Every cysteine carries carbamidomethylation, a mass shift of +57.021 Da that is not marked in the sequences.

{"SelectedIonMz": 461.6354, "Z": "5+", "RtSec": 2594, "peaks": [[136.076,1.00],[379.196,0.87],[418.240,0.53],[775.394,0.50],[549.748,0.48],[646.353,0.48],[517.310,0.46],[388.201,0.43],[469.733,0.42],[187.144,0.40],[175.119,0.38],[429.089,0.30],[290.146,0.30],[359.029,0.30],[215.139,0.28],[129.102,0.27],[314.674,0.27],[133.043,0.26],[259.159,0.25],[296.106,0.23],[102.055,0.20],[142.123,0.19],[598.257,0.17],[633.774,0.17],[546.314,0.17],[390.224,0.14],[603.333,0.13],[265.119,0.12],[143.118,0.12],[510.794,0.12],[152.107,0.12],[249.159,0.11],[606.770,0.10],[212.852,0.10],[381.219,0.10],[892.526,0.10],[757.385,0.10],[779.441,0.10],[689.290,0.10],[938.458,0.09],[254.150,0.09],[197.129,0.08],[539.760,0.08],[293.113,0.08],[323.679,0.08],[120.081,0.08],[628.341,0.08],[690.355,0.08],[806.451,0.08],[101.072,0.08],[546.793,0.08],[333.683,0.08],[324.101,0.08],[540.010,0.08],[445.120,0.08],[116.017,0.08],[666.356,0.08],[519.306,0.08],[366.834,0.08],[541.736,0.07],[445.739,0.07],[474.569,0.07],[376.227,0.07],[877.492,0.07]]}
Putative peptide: LTGIKHELQANCYEEVKDR via the M+1 peak
Confidence: probable, 90%
Other candidates: none close
Elemental formula: C98H159N29O33S
Calculated monoisotopic mass: 2302.1376 Da
Matched intensity: 78%
Bond coverage: 13 of 18
Annotated peaks: 175.119 -> y1; 290.146 -> y2; 418.240 -> y3; 517.310 -> y4; 259.159 -> y4++; 646.353 -> y5; 323.679 -> y5++; 775.394 -> y6; 388.201 -> y6++; 938.458 -> y7; 469.733 -> y7++; 549.748 -> y8++; 366.834 -> y8+++; 606.770 -> y9++; 215.139 -> b2; 779.441 -> b7; 390.224 -> b7++; 892.526 -> b8; 510.794 -> b9++; 546.314 -> b10++; 603.333 -> b11++; 628.341 -> y5-H2O; 314.674 -> y5-H2O++; 757.385 -> y6-H2O; 379.196 -> y6-H2O++; 598.257 -> y9-NH3++; 633.774 -> y10-NH3++; 197.129 -> b2-H2O; 254.150 -> b3-H2O; 381.219 -> b7-H2O++; 187.144 -> a2; 265.119 -> internal-YE-CO; 293.113 -> internal-YE; 296.106 -> internal-CY-CO; 324.101 -> internal-CY; 101.072 -> Q immonium; 102.055 -> E immonium; 133.043 -> C(cam) immonium; 136.076 -> Y immonium

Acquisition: Sample species: Homo sapiens. Sample details: material: bladder tissue; method: LC-MS/MS, Q Exactive HF. Proteins were proteolysed with trypsin. Which fragmentation method? HCD.